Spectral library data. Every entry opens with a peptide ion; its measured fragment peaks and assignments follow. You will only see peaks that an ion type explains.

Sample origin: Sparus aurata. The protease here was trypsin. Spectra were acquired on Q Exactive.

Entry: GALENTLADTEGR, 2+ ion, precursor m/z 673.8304
[129.066,6] = b_2+,
[175.119,7] = y_1+,
[197.128,11] = internal TL-H2O,
[215.139,9] = internal TL,
[216.097,10] = internal NT,
[232.140,22] = y_2+,
[242.150,40] = b_3+,
[243.134,29] = internal LE,
[343.197,6] = a_4+,
[357.176,9] = internal LEN,
[371.192,6] = b_4+,
[462.230,46] = y_4+,
[568.269,6] = b_6-H2O+,
[569.256,5] = b_6-NH3+,
[577.257,42] = y_5+,
[630.280,5] = y_6-H2O+,
[648.294,100] = y_6+,
[761.377,62] = y_7+,
[844.411,5] = y_8-H2O+,
[862.426,50] = y_8+,
[958.455,11] = y_9-H2O+,
[959.441,13] = y_9-NH3+,
[976.468,56] = y_9+,
[1087.498,8] = y_10-H2O+,
[1088.486,14] = y_10-NH3+,
[1105.510,20] = y_10+
Chance of being right: 99%

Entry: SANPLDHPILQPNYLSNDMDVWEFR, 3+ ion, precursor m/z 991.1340
[211.144,12] = internal PL,
[212.103,65] = internal NP,
[273.119,11] = b_3+,
[322.187,28] = y_2+,
[326.171,11] = internal PLD,
[375.166,41] = internal PNY,
[451.230,21] = y_3+,
[637.308,46] = y_4+,
[735.341,32] = b_7+,
[736.375,26] = y_5+,
[780.893,12] = b_14++,
[851.403,27] = y_6+,
[917.485,10] = a_9+,
[945.481,11] = b_9+,
[982.440,47] = y_7+,
[1058.565,36] = b_10+,
[1097.472,19] = y_8+,
[1186.621,84] = b_11+,
[1211.518,34] = y_9+,
[1298.547,100] = y_10+,
[1411.628,46] = y_11+,
[1574.698,20] = y_12+,
[1785.783,16] = y_14+
Chance of being right: 90%

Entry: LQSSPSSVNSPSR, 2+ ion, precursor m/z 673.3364
[101.072,10] = Q immonium,
[175.119,8] = y_1+,
[214.155,7] = a_2+,
[216.097,8] = internal QS,
[225.124,30] = b_2-NH3+,
[242.150,72] = b_2+,
[311.171,9] = b_3-H2O+,
[359.204,8] = y_3+,
[398.204,23] = b_4-H2O+,
[446.236,11] = y_4+,
[465.736,19] = y_9++,
[560.280,21] = y_5+,
[607.794,12] = y_12-H2O++,
[746.378,11] = y_7+,
[833.411,16] = y_8+,
[930.463,82] = y_9+,
[1017.494,25] = y_10+,
[1104.527,100] = y_11+
Chance of being right: 99%

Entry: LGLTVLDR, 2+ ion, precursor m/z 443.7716
[72.081,9] = V immonium,
[86.097,100] = L/I immonium,
[143.118,5] = a_2+,
[158.092,5] = y_1-NH3+,
[171.112,7] = b_2+,
[173.128,4] = internal TV-CO,
[175.119,12] = y_1+,
[187.144,3] = internal LT-CO,
[201.123,5] = internal TV,
[215.138,3] = internal LT,
[403.229,6] = y_3+,
[502.297,11] = y_4+,
[603.345,15] = y_5+,
[773.448,3] = y_7+
Chance of being right: 99%